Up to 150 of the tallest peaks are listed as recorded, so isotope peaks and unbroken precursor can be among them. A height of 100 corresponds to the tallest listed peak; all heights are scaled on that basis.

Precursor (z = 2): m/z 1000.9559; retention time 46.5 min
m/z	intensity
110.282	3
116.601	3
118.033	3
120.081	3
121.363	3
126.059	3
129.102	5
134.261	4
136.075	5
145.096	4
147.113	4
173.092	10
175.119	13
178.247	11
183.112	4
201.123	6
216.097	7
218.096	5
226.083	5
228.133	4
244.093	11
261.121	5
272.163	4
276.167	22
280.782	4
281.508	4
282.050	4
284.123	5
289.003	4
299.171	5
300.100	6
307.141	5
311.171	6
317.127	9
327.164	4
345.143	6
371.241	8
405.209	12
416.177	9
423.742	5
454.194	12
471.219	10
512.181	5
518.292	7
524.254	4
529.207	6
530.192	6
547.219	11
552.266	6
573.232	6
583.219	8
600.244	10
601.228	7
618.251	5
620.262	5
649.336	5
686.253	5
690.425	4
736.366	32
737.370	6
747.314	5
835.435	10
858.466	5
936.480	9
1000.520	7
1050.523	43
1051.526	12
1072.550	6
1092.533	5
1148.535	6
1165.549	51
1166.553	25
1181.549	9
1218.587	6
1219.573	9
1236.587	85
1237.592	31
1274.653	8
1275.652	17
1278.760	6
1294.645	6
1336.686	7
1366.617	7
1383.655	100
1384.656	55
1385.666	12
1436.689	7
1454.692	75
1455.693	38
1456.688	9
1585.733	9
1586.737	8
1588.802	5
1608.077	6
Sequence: ATENMAFADNTVSMLETR
P(correct): 99%
Calculated monoisotopic mass: 1999.8979 Da
Precursor mass error: -0.3 ppm
Share of listed intensity explained: 74%
Precursor neutral mass: 1999.897 Da
Order not shown by the fragments: A1-T2, E3-N4
Annotation: y_1 +R = 175.119, y_2 +T = 276.167, y_3 +E = 405.209, y_4 +L = 518.292, y_5 +M = 649.336, y_6 +S = 736.366, y_7 +V = 835.435, y_8 +T = 936.480, y_9 +N = 1050.523, y_10 +D = 1165.549, y_11 +A = 1236.587, y_12 +F = 1383.655, y_13 +A = 1454.692, y_14 +M = 1585.733, b_2 +AT = 173.092, b_4 +EN = 416.177, b_5 +M = 547.219, b_6 +A = 618.251, y_11-H2O = 1218.587, y_12-NH3 = 1366.617, y_13-H2O = 1436.689, b_3-H2O = 284.123, b_5-H2O = 529.207, b_5-NH3 = 530.192, b_6-H2O = 600.244, b_6-NH3 = 601.228, b_7-H2O = 747.314, a_2 = 145.096, int TV-H2O = 183.112, int TV = 201.123, int NT = 216.097, int EN-H2O = 226.083, int EN = 244.093, int NMA = 317.127, imm. F = 120.081, y_6 13C = 737.370, y_9 13C = 1051.526, y_10 13C = 1166.553, y_11 13C = 1237.592, y_12 13C = 1384.656, y_12 13C2 = 1385.666, y_13 13C = 1455.693, y_13 13C2 = 1456.688, y_14 13C = 1586.737
Probably mixed in: NLANFFITDDDNHIPVR [z=2] - b_2 = 228.133, b_3 = 299.171, y_3 = 371.241, y_10 = 1181.549, y_11 = 1294.645

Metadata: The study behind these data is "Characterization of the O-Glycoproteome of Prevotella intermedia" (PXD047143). Source species: Prevotella intermedia ATCC 25611 = DSM 20706. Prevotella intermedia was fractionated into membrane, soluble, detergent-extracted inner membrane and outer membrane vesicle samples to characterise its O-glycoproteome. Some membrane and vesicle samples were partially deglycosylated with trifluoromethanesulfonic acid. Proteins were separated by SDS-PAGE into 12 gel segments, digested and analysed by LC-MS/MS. Conditions of this sample: strain: ATCC 25611. Proteolytic enzyme: trypsin. Measured on Orbitrap Fusion Lumos.